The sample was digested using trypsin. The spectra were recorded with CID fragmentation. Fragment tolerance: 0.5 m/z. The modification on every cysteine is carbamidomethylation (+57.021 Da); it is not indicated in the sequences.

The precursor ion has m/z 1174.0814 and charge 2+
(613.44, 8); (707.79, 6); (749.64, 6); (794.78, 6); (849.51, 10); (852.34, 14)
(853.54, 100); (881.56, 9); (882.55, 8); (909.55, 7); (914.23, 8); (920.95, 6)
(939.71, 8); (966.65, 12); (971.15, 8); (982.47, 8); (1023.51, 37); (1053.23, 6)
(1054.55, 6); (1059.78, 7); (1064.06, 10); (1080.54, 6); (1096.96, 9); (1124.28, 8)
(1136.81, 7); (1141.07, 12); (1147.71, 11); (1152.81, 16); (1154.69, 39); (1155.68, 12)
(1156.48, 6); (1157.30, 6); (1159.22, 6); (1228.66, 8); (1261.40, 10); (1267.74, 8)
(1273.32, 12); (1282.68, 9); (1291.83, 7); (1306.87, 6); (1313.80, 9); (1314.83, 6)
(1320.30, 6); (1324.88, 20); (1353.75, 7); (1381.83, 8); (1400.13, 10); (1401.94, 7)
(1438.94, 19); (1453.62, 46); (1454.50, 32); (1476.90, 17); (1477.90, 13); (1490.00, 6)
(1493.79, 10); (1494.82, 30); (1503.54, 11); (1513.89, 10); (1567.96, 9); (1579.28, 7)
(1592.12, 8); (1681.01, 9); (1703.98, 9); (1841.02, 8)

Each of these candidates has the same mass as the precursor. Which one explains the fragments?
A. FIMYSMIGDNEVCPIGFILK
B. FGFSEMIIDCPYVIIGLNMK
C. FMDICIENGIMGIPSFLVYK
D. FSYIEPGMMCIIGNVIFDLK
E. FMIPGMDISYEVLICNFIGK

It is C, FMDICIENGIMGIPSFLVYK. Matches among the b and y ions: 2 for A, 1 for B, 16 for C, 2 for D and 2 for E.

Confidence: 99%
Annotation: y7 853.54, y8 +I 966.65, y10 +MG 1154.69, y11 +I 1267.74, y12 +G 1324.88, y13 +N 1438.94, y14 +E 1567.96, y15 +I 1681.01, y16 +C 1841.02, y16^2 920.95, b7 909.55, b8 +N 1023.51, b9 +G 1080.54, b12 +IMG 1381.83, b13 +I 1494.82, y10-18 1136.81, y12-18 1306.87, a7 881.56, a12 1353.75, y10+i 1155.68